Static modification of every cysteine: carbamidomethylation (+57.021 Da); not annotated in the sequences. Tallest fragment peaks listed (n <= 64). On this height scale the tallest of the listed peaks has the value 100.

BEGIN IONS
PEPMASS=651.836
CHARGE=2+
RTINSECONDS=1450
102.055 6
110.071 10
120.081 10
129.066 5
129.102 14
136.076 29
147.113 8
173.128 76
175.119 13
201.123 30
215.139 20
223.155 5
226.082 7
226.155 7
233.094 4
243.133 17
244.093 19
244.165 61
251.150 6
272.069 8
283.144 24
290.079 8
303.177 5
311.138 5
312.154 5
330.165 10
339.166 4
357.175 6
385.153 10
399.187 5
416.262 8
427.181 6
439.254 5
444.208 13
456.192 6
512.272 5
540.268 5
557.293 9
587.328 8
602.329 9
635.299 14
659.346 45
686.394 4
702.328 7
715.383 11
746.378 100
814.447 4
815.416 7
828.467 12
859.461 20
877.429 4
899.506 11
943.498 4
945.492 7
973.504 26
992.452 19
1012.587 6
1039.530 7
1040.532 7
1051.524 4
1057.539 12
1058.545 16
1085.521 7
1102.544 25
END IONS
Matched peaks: 746.378 is y7 | 173.128 is a2 | 659.346 is y6 | 201.123 is b2 | 973.504 is y9 | 1102.544 is y10 | 215.139 is int(IE-CO) | 859.461 is y8 | 244.093 is int(EN) | 243.133 is int(IE) | 175.119 is y1 | 444.208 is b4 | 330.165 is b3 | 602.329 is y5 | 557.293 is b5 | 416.262 is y3 | 226.082 is int(EN-H2O) | 1085.521 is y10-NH3 | 357.175 is int(IEN) | 427.181 is b4-NH3 | 102.055 is imm. E | 540.268 is b5-NH3 | 303.177 is y2 | 312.154 is b3-H2O | 339.166 is int(IEN-H2O)
Match: SIENLSGGELQR [0.99]
Modified residues: none
Formula: C53H91N17O21
Theoretical neutral mass: 1301.6575 Da
Bonds covered: 9 of 11
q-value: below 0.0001
From protein: ATP-binding cassette sub-family E member 1 (NEZAVI_LOCUS3029, A0A9P0EBN7)
Taxon: Nezara viridula
Measured neutral mass: 1301.657 Da

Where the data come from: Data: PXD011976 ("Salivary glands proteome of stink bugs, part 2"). Taxonomy: Nezara viridula. Protease: trypsin. The instrument was Q Exactive Plus.